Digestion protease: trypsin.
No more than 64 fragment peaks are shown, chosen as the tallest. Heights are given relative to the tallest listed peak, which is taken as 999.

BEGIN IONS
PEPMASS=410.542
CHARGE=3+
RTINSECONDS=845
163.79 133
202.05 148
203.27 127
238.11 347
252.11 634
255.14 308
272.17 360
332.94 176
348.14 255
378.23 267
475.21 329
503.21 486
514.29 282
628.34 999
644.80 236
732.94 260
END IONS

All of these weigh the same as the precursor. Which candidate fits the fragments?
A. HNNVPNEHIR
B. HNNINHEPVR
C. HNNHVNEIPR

C - HNNHVNEIPR. Count the b and y ions that match: 1 for A, 1 for B and 5 for C.

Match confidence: 99%
Peak labels: 628.34 y5+; 252.11 b2+; 503.21 b4+; 272.17 y2+; 475.21 a4+; 255.14 y2-NH3+; 514.29 y4+; 348.14 b3-H2O+